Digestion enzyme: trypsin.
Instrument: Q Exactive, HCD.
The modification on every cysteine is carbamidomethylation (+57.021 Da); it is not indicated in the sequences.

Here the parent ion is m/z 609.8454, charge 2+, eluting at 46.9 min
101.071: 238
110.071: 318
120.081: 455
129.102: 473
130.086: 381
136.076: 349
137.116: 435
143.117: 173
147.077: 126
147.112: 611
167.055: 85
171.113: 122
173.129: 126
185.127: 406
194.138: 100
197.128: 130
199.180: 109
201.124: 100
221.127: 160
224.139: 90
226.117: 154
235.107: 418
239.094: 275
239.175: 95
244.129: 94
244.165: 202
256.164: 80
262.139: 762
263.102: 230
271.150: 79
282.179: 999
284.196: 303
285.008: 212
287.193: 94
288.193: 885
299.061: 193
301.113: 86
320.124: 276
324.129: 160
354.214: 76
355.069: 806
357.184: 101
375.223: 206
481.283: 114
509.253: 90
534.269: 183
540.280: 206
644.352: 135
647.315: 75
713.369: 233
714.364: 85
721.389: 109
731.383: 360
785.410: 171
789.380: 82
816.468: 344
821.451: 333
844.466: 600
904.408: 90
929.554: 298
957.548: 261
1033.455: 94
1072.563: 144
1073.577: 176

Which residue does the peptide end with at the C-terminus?
Lysine (K)

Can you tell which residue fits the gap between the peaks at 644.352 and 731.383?
They sit 87.031 apart, and that matches serine (S) (residue mass 87.032).

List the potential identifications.
1. RNPIYSLIDK [99%]

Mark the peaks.
129.102 y1-H2O
130.086 y1-NH3
136.076 immonium Y
147.112 y1
244.129 y2-H2O
262.139 y2
271.150 b2
375.223 y3
481.283 b4
644.352 b5
713.369 b6-H2O
731.383 b6
816.468 a7
844.466 b7
929.554 a8
957.548 b8

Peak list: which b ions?
b2, b4, b5, b6, b7 and b8.

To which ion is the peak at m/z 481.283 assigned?
What appears at m/z 481.283 is b4, namely the first 4 residues (RNPI), charge 1+.